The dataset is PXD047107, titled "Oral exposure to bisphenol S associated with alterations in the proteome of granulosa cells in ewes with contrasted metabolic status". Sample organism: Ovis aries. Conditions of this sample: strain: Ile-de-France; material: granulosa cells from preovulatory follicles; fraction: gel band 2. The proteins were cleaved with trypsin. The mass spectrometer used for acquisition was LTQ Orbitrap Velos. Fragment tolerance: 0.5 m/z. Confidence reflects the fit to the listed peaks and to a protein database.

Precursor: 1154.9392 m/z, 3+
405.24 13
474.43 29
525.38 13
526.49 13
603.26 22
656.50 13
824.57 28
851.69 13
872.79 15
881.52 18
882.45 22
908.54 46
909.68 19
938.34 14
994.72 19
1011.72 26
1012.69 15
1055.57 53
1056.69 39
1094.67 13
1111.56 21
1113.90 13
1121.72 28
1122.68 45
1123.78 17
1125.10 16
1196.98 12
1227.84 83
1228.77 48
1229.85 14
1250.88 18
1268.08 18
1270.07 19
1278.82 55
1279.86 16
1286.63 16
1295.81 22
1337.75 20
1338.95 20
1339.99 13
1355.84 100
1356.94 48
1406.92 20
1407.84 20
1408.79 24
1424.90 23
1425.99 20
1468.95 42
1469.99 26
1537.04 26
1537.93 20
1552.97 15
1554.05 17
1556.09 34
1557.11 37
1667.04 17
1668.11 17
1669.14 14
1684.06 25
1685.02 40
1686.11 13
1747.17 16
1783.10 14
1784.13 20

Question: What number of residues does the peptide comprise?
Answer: The peptide is 31 residues long.

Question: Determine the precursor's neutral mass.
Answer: (m/z − 1.00728) × 3 = 3461.796 Da.

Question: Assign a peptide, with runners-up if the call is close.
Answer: QREELGQGLQGVEQKVQSLQATFGTFESLVR
Posterior probability: 99%
Competing matches: n/a

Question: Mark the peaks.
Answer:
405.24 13 ?
474.43 29 y4
525.38 13 b4-H2O
526.49 13 ?
603.26 22 ?
656.50 13 b5
824.57 28 b7-NH3
851.69 13 y7
872.79 15 ?
881.52 18 b8-NH3 or b16-H2O^2
882.45 22 ?
908.54 46 y8
909.68 19 y8+i
938.34 14 ?
994.72 19 b9-NH3
1011.72 26 ?
1012.69 15 ?
1055.57 53 y9
1056.69 39 y9+i
1094.67 13 ?
1111.56 21 ?
1113.90 13 ?
1121.72 28 b10-H2O
1122.68 45 b10-NH3
1123.78 17 b10-NH3+i
1125.10 16 ?
1196.98 12 ?
1227.84 83 y11
1228.77 48 y11+i
1229.85 14 ?
1250.88 18 ?
1268.08 18 ?
1270.07 19 ?
1278.82 55 ?
1279.86 16 ?
1286.63 16 ?
1295.81 22 b12
1337.75 20 y12-H2O
1338.95 20 ?
1339.99 13 ?
1355.84 100 y12
1356.94 48 y12+i
1406.92 20 b13-H2O
1407.84 20 ?
1408.79 24 ?
1424.90 23 b13
1425.99 20 b13+i
1468.95 42 y13
1469.99 26 y13+i
1537.04 26 ?
1537.93 20 ?
1552.97 15 b14
1554.05 17 b14+i
1556.09 34 y14
1557.11 37 y14+i
1667.04 17 ?
1668.11 17 ?
1669.14 14 ?
1684.06 25 y15
1685.02 40 ?
1686.11 13 ?
1747.17 16 ?
1783.10 14 y16
1784.13 20 ?

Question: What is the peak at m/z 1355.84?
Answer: Ion y12 is the peak at m/z 1355.84: the last 12 residues (QATFGTFESLVR), charge 1+.

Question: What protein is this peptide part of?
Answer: Cytoskeleton-associated protein 4 (JEQ12_014754, A0A836AKH0), residues 141 to 171.

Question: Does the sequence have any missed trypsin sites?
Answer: Uncut after R2 and K15; total 2.